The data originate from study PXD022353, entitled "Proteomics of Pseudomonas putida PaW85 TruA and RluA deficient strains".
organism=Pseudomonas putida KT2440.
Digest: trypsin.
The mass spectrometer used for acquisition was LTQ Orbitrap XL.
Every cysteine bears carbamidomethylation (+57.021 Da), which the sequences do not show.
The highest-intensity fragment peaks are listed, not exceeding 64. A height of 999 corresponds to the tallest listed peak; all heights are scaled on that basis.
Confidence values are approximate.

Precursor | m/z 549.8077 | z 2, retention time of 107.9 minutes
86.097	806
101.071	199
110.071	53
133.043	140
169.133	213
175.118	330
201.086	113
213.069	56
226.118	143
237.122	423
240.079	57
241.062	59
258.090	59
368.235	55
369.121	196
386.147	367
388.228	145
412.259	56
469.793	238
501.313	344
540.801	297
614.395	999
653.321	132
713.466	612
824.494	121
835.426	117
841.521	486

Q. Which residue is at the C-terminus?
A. It is arginine (R).

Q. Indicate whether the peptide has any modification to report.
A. No, none.

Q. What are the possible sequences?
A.
1. CPQVLINVR: 0.99

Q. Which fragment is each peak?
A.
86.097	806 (immonium L/I)
101.071	199 (immonium Q)
110.071	53 (none)
133.043	140 (a1)
169.133	213 (none)
175.118	330 (y1)
201.086	113 (none)
213.069	56 (none)
226.118	143 (int(PQ))
237.122	423 (none)
240.079	57 (b2-H2O)
241.062	59 (none)
258.090	59 (b2)
368.235	55 (none)
369.121	196 (b3-NH3)
386.147	367 (b3)
388.228	145 (y3)
412.259	56 (none)
469.793	238 (y8 2+)
501.313	344 (y4)
540.801	297 (precursor-H2O 2+)
614.395	999 (y5)
653.321	132 (none)
713.466	612 (y6)
824.494	121 (y7-NH3)
835.426	117 (none)
841.521	486 (y7)

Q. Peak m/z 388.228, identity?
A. m/z 388.228: y3, the last 3 residues (NVR), charge 1+.